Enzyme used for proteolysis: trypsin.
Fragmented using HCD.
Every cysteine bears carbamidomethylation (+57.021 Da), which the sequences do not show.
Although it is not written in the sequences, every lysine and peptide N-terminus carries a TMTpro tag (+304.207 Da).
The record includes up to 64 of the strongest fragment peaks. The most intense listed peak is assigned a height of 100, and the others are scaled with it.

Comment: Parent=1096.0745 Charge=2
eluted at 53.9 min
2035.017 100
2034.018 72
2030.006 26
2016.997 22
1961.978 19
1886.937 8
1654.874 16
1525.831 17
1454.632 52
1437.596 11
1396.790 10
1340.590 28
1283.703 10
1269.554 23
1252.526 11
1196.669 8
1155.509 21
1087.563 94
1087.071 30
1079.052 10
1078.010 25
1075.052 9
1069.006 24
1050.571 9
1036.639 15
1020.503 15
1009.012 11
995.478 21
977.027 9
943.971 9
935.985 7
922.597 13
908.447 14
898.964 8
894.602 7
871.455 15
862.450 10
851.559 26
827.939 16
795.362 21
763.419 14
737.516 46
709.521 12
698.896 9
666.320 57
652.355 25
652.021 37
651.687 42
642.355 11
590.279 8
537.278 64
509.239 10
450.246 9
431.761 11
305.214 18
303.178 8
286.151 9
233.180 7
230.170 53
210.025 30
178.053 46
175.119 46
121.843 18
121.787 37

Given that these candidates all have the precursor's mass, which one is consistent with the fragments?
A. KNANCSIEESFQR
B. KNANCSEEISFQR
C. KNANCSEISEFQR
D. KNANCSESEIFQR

Final answer: A, KNANCSIEESFQR. Matching the b and y ions to the spectrum gives 27 for A, 22 for B, 22 for C and 19 for D.

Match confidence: 99%
Annotation: y1+ = 175.119, y2-NH3+ = 286.151, y2+ = 303.178, tag ion = 305.214, y3+ = 450.246, y4+ = 537.278, b6++ = 642.355, y5+ = 666.320, b7++ = 698.896, a1+ = 709.521, b1+ = 737.516, b8++ = 763.419, y6+ = 795.362, b9++ = 827.939, b2+ = 851.559, b10-H2O++ = 862.450, b10++ = 871.455, a3+ = 894.602, y7+ = 908.447, b3+ = 922.597, b11-H2O++ = 935.985, y8+ = 995.478, b12++ = 1009.012, b4+ = 1036.639, p-H2O++ = 1087.071, p-NH3++ = 1087.563, y9+ = 1155.509, b5+ = 1196.669, y10-NH3+ = 1252.526, y10+ = 1269.554, b6+ = 1283.703, y11+ = 1340.590, b7+ = 1396.790, y12-NH3+ = 1437.596, y12+ = 1454.632, b8+ = 1525.831, b9+ = 1654.874